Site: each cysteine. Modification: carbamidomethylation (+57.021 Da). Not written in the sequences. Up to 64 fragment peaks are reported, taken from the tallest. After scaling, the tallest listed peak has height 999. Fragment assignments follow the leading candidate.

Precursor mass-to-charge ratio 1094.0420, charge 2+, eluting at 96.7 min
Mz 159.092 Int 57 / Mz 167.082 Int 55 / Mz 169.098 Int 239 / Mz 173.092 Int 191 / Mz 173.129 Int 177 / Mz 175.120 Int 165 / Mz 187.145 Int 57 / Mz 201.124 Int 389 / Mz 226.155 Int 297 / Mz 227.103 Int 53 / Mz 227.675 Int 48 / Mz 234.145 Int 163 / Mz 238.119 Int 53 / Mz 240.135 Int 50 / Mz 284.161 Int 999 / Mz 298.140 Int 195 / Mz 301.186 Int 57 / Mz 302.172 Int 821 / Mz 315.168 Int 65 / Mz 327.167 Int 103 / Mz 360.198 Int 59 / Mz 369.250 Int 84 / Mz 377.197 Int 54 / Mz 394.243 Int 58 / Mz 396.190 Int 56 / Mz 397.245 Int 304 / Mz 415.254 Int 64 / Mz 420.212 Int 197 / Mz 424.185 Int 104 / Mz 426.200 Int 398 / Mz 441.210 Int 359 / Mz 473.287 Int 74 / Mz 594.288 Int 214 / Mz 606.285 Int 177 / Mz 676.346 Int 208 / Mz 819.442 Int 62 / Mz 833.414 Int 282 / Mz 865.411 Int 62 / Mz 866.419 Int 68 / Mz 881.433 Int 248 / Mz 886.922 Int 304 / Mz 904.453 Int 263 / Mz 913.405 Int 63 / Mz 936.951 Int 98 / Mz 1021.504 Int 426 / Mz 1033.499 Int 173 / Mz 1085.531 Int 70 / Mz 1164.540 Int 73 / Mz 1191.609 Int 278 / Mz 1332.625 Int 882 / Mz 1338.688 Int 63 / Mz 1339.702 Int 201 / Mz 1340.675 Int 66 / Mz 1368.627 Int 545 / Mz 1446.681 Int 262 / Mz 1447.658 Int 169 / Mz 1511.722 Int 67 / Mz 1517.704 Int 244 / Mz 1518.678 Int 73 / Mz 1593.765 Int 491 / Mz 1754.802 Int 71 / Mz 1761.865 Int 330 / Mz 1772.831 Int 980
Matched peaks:
y2 +SK 234.145
y4 +GE 420.212
y5 +W 606.285
y8 +GGL 833.414
y9 +A 904.453
y10 +E 1033.499
y11 +M 1164.540
y13 +PA 1332.625
y14 +N 1446.681
y15 +A 1517.704
y18 +PSA 1772.831
y18(2+) 886.922
b2 +SL 201.124
b3 +T 302.172
b4 +L 415.254
y18-H2O 1754.802
b3-H2O 284.161
b4-H2O 397.245
a2 173.129
prec-NH3(2+) 1085.531
int PA 169.098
int PSAA 327.167
int PSAAN 441.210
imm(W) 159.092
Matches:
1. SLTLPSAANPAMEAGGLWGESK	very strong
Precursor mass error: +0.8 ppm
Share of listed intensity explained: 56%
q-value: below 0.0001
Order not fixed by the main ion series: S1-L2, P5-A7, P10-A11, G15-L17, G19-E20, S21-K22

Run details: Sampled organism(s): Paracoccus denitrificans PD1222. Protease: trypsin. MS instrument: Q Exactive.